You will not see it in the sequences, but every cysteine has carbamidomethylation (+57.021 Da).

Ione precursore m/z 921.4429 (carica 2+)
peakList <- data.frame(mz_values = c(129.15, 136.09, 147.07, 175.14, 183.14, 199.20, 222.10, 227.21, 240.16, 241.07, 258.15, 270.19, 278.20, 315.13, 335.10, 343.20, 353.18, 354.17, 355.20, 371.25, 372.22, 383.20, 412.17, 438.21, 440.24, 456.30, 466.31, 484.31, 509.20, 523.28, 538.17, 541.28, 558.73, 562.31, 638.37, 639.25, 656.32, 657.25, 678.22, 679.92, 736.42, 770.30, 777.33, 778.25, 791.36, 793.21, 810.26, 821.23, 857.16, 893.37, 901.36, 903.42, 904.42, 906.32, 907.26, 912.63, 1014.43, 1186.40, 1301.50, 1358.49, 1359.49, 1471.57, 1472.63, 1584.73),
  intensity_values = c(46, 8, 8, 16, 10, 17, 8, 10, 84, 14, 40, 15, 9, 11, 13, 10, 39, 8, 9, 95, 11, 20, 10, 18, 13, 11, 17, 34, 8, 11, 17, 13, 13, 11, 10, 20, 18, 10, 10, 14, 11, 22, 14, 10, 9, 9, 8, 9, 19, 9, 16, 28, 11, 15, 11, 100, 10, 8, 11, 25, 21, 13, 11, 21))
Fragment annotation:
175.14,y1 +R
538.17,y4 +SFE
639.25,y5 +T
770.30,y6 +M
901.36,y7 +M
1014.43,y8 +L
1186.40,y10 +GD
1301.50,y11 +D
1358.49,y12 +G
679.92,y12++
1471.57,y13 +L
736.42,y13++
1584.73,y14 +L
857.16,y15++ +K
258.15,b2 +EK
371.25,b3 +L
484.31,b4 +L
541.28,b5 +G
656.32,b6 +D
240.16,b2-H2O
353.18,b3-H2O
466.31,b4-H2O
523.28,b5-H2O
638.37,b6-H2O
810.26,b8-H2O
343.20,a3
456.30,a4
912.63,precursor-H2O++
372.22,b3 13C
657.25,b6 13C
1359.49,y12 13C
1472.63,y13 13C
Assignment: EKLLGDGDLMMTSFER, 99%
Modified residues: none; Chemical formula: C78H128N20O27S2; Calculated mass: 1840.8699 Da; Cleavages seen: 12 of 15; Source protein: Ankyrin repeat domain-containing protein 11 (Ankrd11, E9Q4F7); Protein's organism: Mus musculus; Measured neutral mass: 1840.871 Da; Residues the ladder does not order: G7-D8, S13-E15

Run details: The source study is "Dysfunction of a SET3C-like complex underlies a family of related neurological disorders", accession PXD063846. The biological source of the sample is Mus musculus. The sample: material: cells; treatment: bait: wild-type EGFP-ANKRD11. Proteins were digested with trypsin. Precursor fragmentation: HCD. MS2 resolution: low (0.5 m/z tolerance).